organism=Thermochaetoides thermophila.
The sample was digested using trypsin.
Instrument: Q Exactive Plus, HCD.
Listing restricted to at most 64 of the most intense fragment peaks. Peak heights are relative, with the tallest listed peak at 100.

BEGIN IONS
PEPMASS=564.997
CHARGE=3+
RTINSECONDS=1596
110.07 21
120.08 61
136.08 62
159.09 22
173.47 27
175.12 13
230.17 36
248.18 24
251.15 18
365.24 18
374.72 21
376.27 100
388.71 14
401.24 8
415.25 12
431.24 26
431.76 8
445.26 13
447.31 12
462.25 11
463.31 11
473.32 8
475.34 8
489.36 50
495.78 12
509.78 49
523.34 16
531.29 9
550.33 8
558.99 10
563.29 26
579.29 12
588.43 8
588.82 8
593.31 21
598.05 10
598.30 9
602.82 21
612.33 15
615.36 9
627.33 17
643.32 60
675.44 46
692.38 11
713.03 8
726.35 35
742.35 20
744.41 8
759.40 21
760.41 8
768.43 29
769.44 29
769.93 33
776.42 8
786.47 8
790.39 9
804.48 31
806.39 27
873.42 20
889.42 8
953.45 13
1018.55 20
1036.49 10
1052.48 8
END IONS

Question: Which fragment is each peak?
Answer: {"y1": 376.27, "y2": 489.36, "y3": 675.44, "y4": 804.48, "b2 2+": 251.15, "b4": 776.42, "b4 2+": 388.71, "b5 2+": 445.26, "b6": 1018.55, "b6 2+": 509.78, "b7 2+": 602.82, "y4-H2O": 786.47, "b3-NH3": 612.33, "b4-NH3": 759.40, "parent-H2O 3+": 558.99, "imm(F)": 120.08, "imm(W)": 159.09, "intact tag": 230.17}

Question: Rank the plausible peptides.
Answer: (tmt)-RDQFIEWIK(tmt) (confidence 0.99)

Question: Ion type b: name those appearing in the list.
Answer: b2, b4, b5, b6 and b7.

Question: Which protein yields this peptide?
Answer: IMP-specific 5'-nucleotidase 1 (CTHT_0011740, G0S0Z1, Chaetomium thermophilum), residues 16 to 24.